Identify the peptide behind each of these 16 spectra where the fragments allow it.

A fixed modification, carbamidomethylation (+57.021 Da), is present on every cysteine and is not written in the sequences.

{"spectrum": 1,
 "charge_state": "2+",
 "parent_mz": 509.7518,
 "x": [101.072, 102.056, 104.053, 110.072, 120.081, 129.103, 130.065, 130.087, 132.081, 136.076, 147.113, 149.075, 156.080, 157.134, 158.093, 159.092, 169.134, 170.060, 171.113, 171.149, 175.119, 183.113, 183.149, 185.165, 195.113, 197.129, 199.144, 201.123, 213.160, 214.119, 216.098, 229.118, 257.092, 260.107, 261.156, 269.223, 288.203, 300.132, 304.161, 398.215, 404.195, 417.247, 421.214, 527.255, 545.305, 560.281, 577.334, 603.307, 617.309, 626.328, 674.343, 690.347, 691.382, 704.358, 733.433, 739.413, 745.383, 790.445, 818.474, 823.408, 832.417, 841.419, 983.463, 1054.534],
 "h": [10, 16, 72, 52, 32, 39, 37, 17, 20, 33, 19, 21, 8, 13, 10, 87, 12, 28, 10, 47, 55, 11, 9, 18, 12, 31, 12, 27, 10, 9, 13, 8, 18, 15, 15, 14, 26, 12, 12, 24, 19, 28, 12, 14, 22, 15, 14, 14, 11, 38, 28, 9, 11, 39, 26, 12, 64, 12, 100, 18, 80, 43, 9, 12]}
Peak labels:
immonium W	159.092
y7	832.417
y6	745.383
y1	175.119
y5	674.343
y3	417.247
y4	545.305
immonium E	102.056
y2	304.161
immonium Q	101.072
y1-17	158.093
Suggested sequence: WSAEQLER (prob. 99%)

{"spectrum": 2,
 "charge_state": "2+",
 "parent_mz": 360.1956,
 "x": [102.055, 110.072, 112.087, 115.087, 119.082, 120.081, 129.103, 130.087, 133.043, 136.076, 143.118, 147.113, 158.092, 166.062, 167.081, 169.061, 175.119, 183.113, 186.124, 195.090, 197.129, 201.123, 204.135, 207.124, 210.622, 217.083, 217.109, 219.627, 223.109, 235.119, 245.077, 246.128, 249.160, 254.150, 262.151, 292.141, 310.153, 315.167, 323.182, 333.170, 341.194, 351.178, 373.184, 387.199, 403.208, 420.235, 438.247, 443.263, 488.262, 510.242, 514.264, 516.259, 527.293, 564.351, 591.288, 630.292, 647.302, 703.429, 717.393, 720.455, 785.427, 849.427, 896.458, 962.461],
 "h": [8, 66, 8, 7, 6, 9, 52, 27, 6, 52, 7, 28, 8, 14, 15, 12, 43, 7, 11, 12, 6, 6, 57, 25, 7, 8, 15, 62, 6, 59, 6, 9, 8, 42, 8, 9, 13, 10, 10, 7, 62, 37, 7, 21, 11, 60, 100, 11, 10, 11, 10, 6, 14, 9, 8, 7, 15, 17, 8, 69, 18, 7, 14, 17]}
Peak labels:
y4	438.247
immonium H	110.072
y3	341.194
y4(2+)	219.627
y4-18	420.235
y2	204.135
y1-18	129.103
a3	254.150
y1	147.113
y1-17	130.087
b2	169.061
y2-18	186.124
a5	488.262
y3-18	323.182
int. PHG	292.141
b5	516.259
Suggested sequence: [Gln->pyro-Glu]-QGIPHGK (prob. 90%)

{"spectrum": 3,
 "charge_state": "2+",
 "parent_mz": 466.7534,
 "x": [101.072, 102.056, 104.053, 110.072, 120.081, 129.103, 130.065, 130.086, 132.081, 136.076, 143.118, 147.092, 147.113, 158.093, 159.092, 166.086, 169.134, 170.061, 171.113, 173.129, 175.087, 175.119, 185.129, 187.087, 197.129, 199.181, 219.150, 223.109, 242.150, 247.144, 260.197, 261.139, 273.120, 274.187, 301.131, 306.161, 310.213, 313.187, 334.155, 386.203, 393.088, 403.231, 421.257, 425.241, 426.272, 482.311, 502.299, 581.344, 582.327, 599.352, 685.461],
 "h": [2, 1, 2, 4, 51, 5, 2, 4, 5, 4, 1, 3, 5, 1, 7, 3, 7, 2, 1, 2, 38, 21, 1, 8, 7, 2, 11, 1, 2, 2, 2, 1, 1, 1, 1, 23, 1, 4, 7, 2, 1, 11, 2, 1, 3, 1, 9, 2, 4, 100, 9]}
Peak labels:
y5	599.352
immonium F	120.081
a2	306.161
y1	175.119
y3	403.231
y4	502.299
int. PV-28	169.134
int. PV	197.129
immonium W	159.092
b2	334.155
y5-17	582.327
y3-17	386.203
y5-18	581.344
y2-17	273.120
int. PVLD	425.241
int. PVL	310.213
y1-17	158.093
Suggested sequence: FWPVLDR (prob. 75%)

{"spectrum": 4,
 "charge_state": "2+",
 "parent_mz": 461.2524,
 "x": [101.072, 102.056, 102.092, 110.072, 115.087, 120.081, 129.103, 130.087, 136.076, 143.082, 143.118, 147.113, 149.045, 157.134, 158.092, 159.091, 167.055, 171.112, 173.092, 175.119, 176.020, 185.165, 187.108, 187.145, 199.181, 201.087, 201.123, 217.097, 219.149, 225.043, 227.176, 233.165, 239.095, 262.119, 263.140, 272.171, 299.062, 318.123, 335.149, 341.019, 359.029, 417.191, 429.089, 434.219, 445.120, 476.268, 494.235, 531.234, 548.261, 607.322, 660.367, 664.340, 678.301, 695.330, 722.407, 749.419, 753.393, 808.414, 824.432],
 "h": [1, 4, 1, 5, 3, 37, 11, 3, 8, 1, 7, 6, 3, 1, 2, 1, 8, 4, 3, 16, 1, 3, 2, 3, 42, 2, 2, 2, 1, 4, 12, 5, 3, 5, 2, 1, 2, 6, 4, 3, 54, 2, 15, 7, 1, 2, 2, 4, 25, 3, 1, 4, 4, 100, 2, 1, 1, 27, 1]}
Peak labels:
y5	695.330
a2	199.181
immonium F	120.081
y6	808.414
y4	548.261
y1	175.119
b2	227.176
y3	434.219
y2-17	318.123
int. FN	262.119
y4-17	531.234
y5-17	678.301
y2	335.149
y3-17	417.191
y1-17	158.092
Suggested sequence: ILFNVCR (prob. 98%)

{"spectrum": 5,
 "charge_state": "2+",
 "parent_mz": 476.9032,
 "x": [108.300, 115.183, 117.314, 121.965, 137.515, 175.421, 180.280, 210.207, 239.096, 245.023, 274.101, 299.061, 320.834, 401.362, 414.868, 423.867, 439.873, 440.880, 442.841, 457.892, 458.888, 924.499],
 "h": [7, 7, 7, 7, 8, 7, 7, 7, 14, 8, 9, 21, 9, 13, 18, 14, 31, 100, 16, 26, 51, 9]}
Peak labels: -
Suggested sequence: no peptide assigned

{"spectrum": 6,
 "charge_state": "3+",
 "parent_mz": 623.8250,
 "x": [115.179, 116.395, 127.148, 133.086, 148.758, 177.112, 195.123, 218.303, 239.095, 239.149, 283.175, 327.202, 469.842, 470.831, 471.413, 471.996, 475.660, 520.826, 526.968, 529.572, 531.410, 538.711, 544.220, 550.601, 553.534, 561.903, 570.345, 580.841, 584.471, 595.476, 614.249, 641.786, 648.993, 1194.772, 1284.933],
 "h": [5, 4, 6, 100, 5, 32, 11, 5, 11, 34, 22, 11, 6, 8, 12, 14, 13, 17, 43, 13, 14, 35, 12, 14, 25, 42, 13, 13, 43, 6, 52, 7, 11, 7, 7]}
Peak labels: -
Suggested sequence: unknown

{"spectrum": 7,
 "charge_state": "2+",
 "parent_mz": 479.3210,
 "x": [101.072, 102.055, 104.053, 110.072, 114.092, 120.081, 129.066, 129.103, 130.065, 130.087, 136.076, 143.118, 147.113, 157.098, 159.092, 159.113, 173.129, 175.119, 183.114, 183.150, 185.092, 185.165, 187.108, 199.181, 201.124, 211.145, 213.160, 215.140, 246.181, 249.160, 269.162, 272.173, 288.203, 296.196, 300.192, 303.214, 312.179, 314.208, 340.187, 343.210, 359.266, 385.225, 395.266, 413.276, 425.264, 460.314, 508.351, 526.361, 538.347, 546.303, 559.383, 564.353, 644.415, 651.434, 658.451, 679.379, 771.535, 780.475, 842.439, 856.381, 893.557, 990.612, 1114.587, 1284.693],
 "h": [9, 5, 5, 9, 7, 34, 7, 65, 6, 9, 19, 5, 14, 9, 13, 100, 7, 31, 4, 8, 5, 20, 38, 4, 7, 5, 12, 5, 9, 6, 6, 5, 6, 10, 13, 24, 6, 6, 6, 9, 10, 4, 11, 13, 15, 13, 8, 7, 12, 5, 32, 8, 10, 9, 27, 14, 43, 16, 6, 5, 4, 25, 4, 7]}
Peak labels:
a2	159.113
y1-18	129.103
y7	771.535
b2	187.108
y5	559.383
y6	658.451
y1	147.113
int. LVVT	413.276
b3	300.192
y4	460.314
y3	359.266
int. VTL-18	296.196
y2	246.181
y1-17	130.087
int. VTL	314.208
Suggested sequence: SVLVVTLVK (prob. 99%)

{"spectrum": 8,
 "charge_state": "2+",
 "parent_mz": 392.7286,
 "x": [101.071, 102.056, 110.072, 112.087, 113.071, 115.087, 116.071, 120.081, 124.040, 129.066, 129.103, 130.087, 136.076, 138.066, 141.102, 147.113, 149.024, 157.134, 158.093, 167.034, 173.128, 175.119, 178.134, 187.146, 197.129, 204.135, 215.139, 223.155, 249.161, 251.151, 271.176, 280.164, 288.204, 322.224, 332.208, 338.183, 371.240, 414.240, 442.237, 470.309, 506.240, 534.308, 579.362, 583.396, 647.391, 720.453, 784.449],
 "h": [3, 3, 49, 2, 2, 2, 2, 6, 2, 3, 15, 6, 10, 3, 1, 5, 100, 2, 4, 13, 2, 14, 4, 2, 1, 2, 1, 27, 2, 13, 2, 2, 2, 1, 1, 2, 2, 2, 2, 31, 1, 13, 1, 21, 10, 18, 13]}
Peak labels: -
Suggested sequence: no confident match

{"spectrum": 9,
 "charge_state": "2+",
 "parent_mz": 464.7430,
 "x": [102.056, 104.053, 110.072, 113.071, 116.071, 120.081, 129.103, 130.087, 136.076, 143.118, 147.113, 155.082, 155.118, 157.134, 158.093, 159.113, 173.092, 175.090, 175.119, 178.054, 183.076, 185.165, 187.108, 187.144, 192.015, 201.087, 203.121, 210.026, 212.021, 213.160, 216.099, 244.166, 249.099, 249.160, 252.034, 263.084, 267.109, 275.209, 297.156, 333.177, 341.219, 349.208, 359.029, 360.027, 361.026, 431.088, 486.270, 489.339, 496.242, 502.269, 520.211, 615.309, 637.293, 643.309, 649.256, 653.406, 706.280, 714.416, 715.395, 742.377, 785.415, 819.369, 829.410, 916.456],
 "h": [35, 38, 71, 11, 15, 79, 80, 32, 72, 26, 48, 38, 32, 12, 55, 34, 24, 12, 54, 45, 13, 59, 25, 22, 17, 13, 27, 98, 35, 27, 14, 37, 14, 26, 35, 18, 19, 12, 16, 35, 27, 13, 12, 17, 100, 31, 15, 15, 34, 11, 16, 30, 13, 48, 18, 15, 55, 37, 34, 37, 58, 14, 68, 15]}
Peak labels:
y1-18	129.103
immonium F	120.081
immonium Y	136.076
y7	829.410
y5	643.309
y1	147.113
y6	742.377
immonium E	102.056
y3	333.177
a2	159.113
y4	496.242
y1-17	130.087
b2	187.108
Suggested sequence: VSVFYGEK (prob. 95%)

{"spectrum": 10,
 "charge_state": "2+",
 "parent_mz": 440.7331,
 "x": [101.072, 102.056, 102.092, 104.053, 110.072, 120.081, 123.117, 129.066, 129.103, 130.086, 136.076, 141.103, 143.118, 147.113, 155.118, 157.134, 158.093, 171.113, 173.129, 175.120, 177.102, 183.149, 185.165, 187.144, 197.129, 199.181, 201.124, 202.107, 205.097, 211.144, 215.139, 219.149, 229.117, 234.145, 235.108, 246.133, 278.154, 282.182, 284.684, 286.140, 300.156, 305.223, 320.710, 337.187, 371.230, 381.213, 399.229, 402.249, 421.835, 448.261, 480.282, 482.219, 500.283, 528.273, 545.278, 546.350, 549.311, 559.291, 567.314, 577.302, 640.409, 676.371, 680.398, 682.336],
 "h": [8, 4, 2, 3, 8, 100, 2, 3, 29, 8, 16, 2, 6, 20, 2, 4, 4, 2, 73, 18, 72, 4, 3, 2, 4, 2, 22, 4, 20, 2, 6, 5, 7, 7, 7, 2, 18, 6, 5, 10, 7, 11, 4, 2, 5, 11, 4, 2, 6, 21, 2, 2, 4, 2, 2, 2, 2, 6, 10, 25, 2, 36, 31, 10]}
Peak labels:
immonium F	120.081
a2	177.102
y6	676.371
y1-18	129.103
y5	577.302
int. VE-28	201.124
y4	448.261
y1	147.113
b2	205.097
y2	278.154
int. VEG	286.140
y1-17	130.086
int. VE	229.117
int. EGL	300.156
y5-18	559.291
int. GL-28	143.118
immonium E	102.056
immonium M	104.053
int. GL	171.113
Suggested sequence: GFVEGLMK (prob. 90%)

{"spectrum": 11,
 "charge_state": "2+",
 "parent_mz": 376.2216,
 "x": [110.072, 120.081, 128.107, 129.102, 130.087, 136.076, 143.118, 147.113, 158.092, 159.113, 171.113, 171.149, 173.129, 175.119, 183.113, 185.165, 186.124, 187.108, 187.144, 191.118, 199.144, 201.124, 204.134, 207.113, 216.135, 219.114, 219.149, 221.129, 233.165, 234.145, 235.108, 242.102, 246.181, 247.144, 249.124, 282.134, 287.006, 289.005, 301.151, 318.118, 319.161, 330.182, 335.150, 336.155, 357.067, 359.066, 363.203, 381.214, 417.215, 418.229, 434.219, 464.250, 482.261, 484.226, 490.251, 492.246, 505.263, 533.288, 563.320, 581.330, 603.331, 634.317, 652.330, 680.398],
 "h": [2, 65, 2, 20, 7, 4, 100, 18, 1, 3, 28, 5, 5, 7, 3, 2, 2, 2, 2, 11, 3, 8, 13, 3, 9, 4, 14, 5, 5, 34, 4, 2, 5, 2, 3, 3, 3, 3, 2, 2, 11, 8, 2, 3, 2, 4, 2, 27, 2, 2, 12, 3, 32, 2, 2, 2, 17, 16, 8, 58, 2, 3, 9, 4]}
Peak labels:
a2	143.118
immonium F	120.081
y5	581.330
y2	234.145
y4	482.261
b2	171.113
y3	381.214
y1-18	129.102
y1	147.113
y2-18	216.135
y5-18	563.320
int. VT	201.124
y1-17	130.087
int. VV-28	171.149
int. VT-28	173.129
int. TF-28	221.129
int. FS	235.108
y6	680.398
y4-18	464.250
int. VT-18	183.113
int. TFS	336.155
int. TF	249.124
int. VV	199.144
int. FS-28	207.113
y3-18	363.203
Suggested sequence: AVVTFSK (prob. 98%)

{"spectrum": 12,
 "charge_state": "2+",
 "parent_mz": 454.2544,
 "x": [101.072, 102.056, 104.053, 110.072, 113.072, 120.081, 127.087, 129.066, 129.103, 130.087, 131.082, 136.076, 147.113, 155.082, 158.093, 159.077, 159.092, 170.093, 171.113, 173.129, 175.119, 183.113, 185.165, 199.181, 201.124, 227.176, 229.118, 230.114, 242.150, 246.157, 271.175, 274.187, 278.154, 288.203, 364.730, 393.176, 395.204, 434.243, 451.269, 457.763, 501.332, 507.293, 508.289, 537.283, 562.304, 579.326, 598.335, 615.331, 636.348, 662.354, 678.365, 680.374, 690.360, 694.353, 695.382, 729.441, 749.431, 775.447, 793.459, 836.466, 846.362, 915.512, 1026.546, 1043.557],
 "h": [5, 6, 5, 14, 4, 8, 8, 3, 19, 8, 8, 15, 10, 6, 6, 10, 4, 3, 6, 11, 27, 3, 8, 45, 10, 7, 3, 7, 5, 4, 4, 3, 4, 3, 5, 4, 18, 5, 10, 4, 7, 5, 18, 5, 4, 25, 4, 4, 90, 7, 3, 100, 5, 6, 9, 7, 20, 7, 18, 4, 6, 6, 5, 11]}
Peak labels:
y6	636.348
y1	175.119
y5	579.326
y7	749.431
y4	508.289
y3	395.204
immonium Y	136.076
b2	159.077
a2	131.082
y1-17	158.093
int. LGA	242.150
y8	836.466
y5-17	562.304
Suggested sequence: ASLGALGYR (prob. 99%)

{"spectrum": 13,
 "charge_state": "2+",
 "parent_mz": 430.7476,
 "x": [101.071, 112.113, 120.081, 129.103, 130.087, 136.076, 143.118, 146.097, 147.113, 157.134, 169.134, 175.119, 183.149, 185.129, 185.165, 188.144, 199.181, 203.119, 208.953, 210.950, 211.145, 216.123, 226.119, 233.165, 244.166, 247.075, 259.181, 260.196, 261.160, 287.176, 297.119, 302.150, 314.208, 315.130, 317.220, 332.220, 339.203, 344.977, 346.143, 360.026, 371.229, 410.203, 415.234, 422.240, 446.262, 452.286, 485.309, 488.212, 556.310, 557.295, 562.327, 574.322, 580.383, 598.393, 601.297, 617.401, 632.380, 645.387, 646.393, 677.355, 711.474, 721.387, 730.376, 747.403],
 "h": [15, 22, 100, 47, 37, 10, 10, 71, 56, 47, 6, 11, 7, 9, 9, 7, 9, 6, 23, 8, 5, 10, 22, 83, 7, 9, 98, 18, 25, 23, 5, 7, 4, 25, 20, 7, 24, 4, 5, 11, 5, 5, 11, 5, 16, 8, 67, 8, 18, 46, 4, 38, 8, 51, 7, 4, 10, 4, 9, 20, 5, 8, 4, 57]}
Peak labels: -
Suggested sequence: no peptide assigned

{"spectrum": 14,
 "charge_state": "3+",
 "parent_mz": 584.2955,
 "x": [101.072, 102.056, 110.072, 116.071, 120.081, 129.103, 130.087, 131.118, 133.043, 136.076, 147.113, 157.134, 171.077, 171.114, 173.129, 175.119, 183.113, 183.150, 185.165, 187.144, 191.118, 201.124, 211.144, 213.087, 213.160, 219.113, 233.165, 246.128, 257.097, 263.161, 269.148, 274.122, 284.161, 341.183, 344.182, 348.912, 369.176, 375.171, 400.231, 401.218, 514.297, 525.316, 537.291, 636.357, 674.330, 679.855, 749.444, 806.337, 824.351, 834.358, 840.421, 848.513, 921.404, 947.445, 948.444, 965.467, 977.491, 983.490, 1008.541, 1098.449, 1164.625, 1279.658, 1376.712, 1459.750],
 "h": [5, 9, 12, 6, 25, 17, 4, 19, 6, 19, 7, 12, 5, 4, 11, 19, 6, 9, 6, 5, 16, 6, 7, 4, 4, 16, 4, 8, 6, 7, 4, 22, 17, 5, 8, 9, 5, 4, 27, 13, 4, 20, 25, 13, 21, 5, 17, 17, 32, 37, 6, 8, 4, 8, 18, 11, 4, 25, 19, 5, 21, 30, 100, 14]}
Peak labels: -
Suggested sequence: not identified

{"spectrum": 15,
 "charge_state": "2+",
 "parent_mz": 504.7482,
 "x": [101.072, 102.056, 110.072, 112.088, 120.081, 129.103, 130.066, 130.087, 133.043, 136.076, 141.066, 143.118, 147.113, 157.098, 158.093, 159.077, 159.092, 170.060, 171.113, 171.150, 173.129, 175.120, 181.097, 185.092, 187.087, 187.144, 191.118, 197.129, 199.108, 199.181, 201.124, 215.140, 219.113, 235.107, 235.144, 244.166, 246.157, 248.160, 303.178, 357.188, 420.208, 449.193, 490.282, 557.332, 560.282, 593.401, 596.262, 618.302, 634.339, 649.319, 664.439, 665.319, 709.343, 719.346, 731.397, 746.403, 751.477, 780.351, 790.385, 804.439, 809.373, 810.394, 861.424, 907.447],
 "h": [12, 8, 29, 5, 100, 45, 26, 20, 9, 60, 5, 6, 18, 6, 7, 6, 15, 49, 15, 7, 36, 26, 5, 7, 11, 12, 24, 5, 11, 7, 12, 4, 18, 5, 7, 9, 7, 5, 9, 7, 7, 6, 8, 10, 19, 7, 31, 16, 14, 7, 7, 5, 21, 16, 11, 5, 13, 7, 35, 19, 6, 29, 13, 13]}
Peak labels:
immonium F	120.081
y6	790.385
y1	175.120
a2	191.118
b2	219.113
y4	618.302
y5	719.346
immonium W	159.092
y7	861.424
immonium Q	101.072
y2	303.178
immonium E	102.056
y1-17	158.093
immonium R-17	112.088
Suggested sequence: FAATWEQR (prob. 95%)

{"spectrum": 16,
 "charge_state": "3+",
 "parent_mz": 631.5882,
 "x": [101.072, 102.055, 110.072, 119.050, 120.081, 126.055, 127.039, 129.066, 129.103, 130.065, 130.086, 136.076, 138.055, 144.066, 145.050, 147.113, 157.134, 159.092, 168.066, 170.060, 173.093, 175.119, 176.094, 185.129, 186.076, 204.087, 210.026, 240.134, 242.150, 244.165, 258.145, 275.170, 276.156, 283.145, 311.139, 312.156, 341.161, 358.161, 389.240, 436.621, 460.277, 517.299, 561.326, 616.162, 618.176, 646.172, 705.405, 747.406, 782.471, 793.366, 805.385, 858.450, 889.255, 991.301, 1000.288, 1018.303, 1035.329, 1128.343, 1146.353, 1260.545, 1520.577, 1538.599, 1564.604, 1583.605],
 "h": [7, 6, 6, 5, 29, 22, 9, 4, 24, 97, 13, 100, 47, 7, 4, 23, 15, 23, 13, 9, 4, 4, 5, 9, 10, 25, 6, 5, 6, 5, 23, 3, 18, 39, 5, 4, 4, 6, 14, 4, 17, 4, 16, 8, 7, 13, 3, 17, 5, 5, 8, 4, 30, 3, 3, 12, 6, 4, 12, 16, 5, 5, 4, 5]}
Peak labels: -
Suggested sequence: unknown

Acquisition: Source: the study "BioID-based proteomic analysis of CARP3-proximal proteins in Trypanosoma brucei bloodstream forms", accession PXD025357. Taxonomy: Trypanosoma brucei. The peptides result from digestion with trypsin. Run on Q Exactive. Where isotope peaks gave a fragment's charge, it was converted to its singly charged m/z.